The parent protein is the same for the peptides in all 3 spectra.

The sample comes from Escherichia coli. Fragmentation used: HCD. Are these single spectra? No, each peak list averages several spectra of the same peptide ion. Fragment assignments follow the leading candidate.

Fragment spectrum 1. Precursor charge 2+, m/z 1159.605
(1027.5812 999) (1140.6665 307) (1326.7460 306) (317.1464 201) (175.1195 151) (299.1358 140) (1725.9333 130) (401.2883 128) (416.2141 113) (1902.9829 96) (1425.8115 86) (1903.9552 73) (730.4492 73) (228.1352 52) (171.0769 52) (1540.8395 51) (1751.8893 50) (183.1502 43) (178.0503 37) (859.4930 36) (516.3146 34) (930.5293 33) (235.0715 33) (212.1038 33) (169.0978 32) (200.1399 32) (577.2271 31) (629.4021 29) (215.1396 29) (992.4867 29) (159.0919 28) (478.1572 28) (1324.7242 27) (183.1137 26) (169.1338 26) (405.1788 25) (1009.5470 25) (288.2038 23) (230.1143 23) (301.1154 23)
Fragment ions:
m/z 175.1195: y1 +R
m/z 288.2038: y2 +I
m/z 401.2883: y3 +L
m/z 516.3146: y4 +D
m/z 629.4021: y5 +L
m/z 730.4492: y6 +T
m/z 859.4930: y7 +E
m/z 930.5293: y8 +A
m/z 1027.5812: y9 +P
m/z 1140.6665: y10 +L
m/z 1326.7460: y11 +W
m/z 1425.8115: y12 +V
m/z 317.1464: b3 +STQ
m/z 416.2141: b4 +V
m/z 171.0769: b2-H2O
m/z 299.1358: b3-H2O
m/z 169.0978: PA internal
m/z 200.1399: QV-CO internal
m/z 212.1038: TQ-H2O internal
m/z 215.1396: TL internal
m/z 228.1352: QV internal
m/z 230.1143: TQ internal
m/z 159.0919: immonium W
Assignment: STQVYGQD(me)VWLPAETLDLIR
Est. probability: 99%

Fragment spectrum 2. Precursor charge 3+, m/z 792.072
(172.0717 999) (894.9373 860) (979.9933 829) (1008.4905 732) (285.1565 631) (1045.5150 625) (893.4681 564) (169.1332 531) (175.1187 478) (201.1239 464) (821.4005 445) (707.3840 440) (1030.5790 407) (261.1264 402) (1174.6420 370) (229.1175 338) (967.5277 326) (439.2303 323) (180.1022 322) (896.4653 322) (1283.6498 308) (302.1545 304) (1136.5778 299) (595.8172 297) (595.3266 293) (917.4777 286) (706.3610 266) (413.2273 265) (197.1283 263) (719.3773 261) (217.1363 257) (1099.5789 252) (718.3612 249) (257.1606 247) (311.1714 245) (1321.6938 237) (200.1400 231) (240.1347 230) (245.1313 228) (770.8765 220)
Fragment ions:
m/z 175.1187: y1 +R
m/z 707.3840: y6
m/z 893.4681: y7 +W
m/z 1008.4905: y8 +D
m/z 1136.5778: y9 +K
m/z 1283.6498: y10 +F
m/z 706.3610: y12^2+ +GA
m/z 770.8765: y13^2+ +E
m/z 821.4005: y14^2+ +T
m/z 894.9373: y15^2+ +F
m/z 979.9933: y16^2+ +K(me3)
m/z 1045.5150: y17^2+ +M
m/z 172.0717: b2 +GN
m/z 285.1565: b3 +I
m/z 257.1606: a3
m/z 217.1363: IM-CO internal
m/z 245.1313: IM internal
Assignment: GNIMK(me3)FTEGAFKDWGYQLAR
Est. probability: 99%

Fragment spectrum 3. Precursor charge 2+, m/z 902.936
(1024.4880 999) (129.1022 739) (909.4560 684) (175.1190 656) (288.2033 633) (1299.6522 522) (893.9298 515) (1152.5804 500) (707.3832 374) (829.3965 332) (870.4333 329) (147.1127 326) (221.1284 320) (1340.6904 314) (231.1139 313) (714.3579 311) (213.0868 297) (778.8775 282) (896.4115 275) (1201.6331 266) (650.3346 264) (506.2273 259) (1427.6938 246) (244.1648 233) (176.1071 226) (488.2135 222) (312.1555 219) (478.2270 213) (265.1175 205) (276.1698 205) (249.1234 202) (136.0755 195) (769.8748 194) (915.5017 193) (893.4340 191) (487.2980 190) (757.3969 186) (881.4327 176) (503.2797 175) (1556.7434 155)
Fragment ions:
m/z 175.1190: y1 +R
m/z 487.2980: y4 +QLA
m/z 707.3832: y6 +GY
m/z 909.4560: y7 +W(ox)
m/z 1024.4880: y8 +D
m/z 1152.5804: y9 +K
m/z 1299.6522: y10 +F
m/z 650.3346: y10^2+
m/z 1427.6938: y12 +GA
m/z 714.3579: y12^2+
m/z 1556.7434: y13 +E
m/z 778.8775: y13^2+
m/z 829.3965: y14^2+ +T
m/z 249.1234: b2 +FT
m/z 506.2273: b5 +EGA
m/z 896.4115: b8 +FKD
m/z 769.8748: y13-H2O^2+
m/z 231.1139: b2-H2O
m/z 488.2135: b5-H2O
m/z 221.1284: a2
m/z 478.2270: a5
m/z 893.9298: prec-H2O^2+
m/z 276.1698: FK internal
m/z 136.0755: immonium Y
Assignment: FTEGAFKDW(ox)GYQLAR
Est. probability: 99%

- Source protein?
  Isocitrate dehydrogenase [NADP] (icd, P08200).

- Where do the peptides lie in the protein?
  STQVYGQDVWLPAETLDLIR (74-93), GNIMKFTEGAFKDWGYQLAR (231-250), FTEGAFKDWGYQLAR (236-250).

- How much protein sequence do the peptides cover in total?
  Coverage 10% (40/416 residues).